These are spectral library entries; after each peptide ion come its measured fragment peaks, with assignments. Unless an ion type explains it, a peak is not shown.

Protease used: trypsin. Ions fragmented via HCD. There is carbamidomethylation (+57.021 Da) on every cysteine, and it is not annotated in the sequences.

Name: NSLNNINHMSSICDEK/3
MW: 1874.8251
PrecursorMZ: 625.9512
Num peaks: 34
173.129 415 int(SL-CO)
174.088 795 a2
183.114 162 int(SL-H2O)
184.072 205 b2-H2O
200.140 171 int(LN-CO)
201.123 146 int(SL)
202.083 613 b2
228.135 277 int(LN)
229.094 398 int(NN)
258.146 556 y2-H2O
276.064 133 int(CD)
276.156 536 y2
297.157 193 b3-H2O
315.168 261 b3
342.178 253 int(LNN)
391.183 205 y3
405.105 145 int(CDE)
551.214 405 y4
602.246 129 y10-NH3^2
610.755 156 y10^2
664.298 128 y5
667.298 209 y11^2
715.813 126 y12-NH3^2
724.323 325 y12^2
751.330 283 y6
772.837 307 y13-NH3^2
781.344 646 y13^2
829.372 186 y14-NH3^2
837.884 300 y14^2
838.370 999 y7
881.399 174 y15^2
907.434 164 b8
969.406 580 y8
1106.468 293 y9
Confidence: 99%

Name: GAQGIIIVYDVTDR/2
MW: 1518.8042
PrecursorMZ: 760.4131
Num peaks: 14
175.119 304 y1
257.124 169 b3
299.174 176 int(QGI)
314.146 473 b4
399.236 250 a5
410.208 134 b5-NH3
427.228 161 b5
490.263 154 y4
768.365 315 y6
867.425 453 y7
962.475 207 y8-H2O
980.504 708 y8
1093.586 999 y9
1263.702 248 y11
Confidence: 99%

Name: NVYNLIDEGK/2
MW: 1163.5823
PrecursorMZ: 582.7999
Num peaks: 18
129.103 596 y1-H2O
130.087 232 y1-NH3
136.076 558 imm. Y
147.113 398 y1
159.078 72 int(EG-CO)
186.124 999 a2
187.071 82 int(EG)
187.109 102 y2-NH3
201.124 477 int(ID-CO)
204.135 257 y2
214.119 206 b2
229.119 165 int(ID)
278.115 168 int(YN)
333.180 107 y3
448.207 244 y4
561.289 156 y5
788.421 153 y7
951.484 493 y8
Confidence: 99%

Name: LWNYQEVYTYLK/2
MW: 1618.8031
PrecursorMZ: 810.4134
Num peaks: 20
159.092 642 imm. W
250.119 297 int(NY-CO)
260.197 339 y2
265.117 151 int(YT)
272.176 999 a2
278.113 126 int(NY)
300.171 876 b2
301.129 347 int(WN)
414.214 380 b3
423.259 254 y3
524.309 314 y4
535.216 152 int(NYQE)
687.366 481 y5
786.442 270 y6
915.489 507 y7
1026.510 158 y8-NH3
1043.535 351 y8
1206.613 428 y9
1303.620 205 y10-NH3
1320.645 765 y10
Confidence: 99%

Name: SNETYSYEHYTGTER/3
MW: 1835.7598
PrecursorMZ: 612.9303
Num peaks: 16
174.087 260 a2
175.119 433 y1
185.056 346 b2-NH3
202.083 787 b2
314.094 307 b3-NH3
432.204 715 y7^2
563.278 320 y5
578.255 332 y9^2
621.777 765 y10^2
703.305 674 y11^2
726.346 982 y6
753.831 453 y12^2
809.344 357 y13-H2O^2
863.404 999 y7
1155.489 285 y9
1242.560 433 y10
Confidence: 99%

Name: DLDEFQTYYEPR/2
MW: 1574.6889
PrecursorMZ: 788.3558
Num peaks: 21
175.120 215 y1
201.124 999 a2
217.083 259 int(DE-CO)
229.118 371 b2
245.078 508 int(DE)
255.146 79 y2-NH3
272.172 715 y2
344.144 321 b3
392.146 105 int(DEF)
401.216 105 y3
473.190 192 b4
564.280 199 y4
620.260 65 b5
727.347 375 y5
828.390 619 y6
938.436 81 y7-H2O
939.436 143 y7-NH3
956.449 647 y7
1103.528 529 y8
1232.544 149 y9
1347.587 333 y10
Confidence: 99%